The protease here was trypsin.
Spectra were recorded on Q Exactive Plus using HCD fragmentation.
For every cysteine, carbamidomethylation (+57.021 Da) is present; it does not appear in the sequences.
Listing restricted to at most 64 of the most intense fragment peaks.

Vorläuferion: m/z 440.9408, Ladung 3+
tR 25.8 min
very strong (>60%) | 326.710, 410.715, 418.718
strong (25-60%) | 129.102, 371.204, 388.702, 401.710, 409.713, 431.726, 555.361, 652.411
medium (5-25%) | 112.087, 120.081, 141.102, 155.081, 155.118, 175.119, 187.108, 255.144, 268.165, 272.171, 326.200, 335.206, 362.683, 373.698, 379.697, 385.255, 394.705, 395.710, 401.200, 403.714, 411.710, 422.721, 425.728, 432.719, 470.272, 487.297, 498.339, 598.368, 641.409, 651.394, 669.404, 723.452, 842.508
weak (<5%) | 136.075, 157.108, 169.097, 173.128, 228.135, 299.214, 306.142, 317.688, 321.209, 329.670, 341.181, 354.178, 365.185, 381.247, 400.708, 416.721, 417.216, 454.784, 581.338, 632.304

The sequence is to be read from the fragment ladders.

The precursor at m/z 440.9408, charge 3+, has a neutral mass of 1319.801 Da.

y series, reading in from the C-terminus, initial value water plus a proton (19.018):
y1 175.119: +156.101 = R
y2 272.171: +97.052 = P
y3 385.255: +113.084 = L/I
y4 498.339: +113.084 = L/I
y5 555.361: +57.022 = G
y6 652.411: +97.050 = P
y7 723.452: +71.041 = A
From the final y ion to the full peptide (MH+): 597.36 = residues not identified by this step

b series from the N-terminal end, starting value H+ (1.007):
b ion 371.204: +370.197 = residues not identified by this step
b ion 470.272: +99.068 = V
b ion 598.368: +128.096 = K
b ion 669.404: +71.036 = A

These singly charged ions give only part of the sequence: [370.197 Da]VKAPGLLPR. Any L could be I.

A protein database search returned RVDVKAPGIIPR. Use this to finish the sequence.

RVD weighs 370.196, for the gap of 370.197.
The whole peptide comes to 1319.804 Da, against 1319.801 measured.

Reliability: 99%
Fragment matches: 112.087 -> imm. R-NH3; 120.081 -> b2-NH3(2+); 157.108 -> y1-H2O; 175.119 -> y1; 255.144 -> y2-NH3; 268.165 -> PGI internal; 272.171 -> y2; 326.200 -> b6-H2O(2+); 326.710 -> y6(2+); 335.206 -> b6(2+); 354.178 -> b3-NH3; 371.204 -> b3; 381.247 -> PGII internal; 385.255 -> y3; 470.272 -> b4; 498.339 -> y4; 555.361 -> y5; 581.338 -> b5-NH3; 598.368 -> b5; 641.409 -> a6; 651.394 -> b6-H2O; 652.411 -> y6; 669.404 -> b6; 723.452 -> y7